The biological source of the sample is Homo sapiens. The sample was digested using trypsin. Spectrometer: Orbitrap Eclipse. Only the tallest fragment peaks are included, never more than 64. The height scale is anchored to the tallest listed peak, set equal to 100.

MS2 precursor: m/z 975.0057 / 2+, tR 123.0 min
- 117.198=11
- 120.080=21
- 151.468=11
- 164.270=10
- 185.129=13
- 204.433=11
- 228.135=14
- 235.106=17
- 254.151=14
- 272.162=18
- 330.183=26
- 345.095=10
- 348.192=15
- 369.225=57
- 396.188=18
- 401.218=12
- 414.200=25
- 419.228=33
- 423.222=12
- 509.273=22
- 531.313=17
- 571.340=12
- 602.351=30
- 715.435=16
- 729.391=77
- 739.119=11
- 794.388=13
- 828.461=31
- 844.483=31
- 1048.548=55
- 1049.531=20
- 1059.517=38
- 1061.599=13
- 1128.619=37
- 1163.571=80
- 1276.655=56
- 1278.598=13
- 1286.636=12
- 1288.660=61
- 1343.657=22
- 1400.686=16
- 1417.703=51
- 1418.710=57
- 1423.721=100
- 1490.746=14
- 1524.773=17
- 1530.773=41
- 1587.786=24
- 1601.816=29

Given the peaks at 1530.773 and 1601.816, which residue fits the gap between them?
The gap equals 71.043 and corresponds to alanine (A), which has a residue mass of 71.037.

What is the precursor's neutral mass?
Result 1947.997 Da; calc: (m/z − 1.00728) × 2.

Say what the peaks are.
y5	531.313
y6	602.351
y7	715.435
y8	844.483
y11	1128.619
y12	1288.660
y13	1417.703
y14	1530.773
y15	1601.816
b2	235.106
b3	348.192
b4	419.228
b13	1418.710
y3-NH3	272.162
b3-H2O	330.183
b4-H2O	401.218
b13-H2O	1400.686
imm. F	120.080

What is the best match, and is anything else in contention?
{"FSLALEC[Carbamidomethyl]GNIEIALEAAK": 0.99}
Probably co-isolated: EGINIFLDGYVPTENLR, charge 2, m/z 975.50; its peaks: b4 414.200, y6 729.391, y7 828.461, y9 1048.548, y10 1163.571, y11 1276.655, y12 1423.721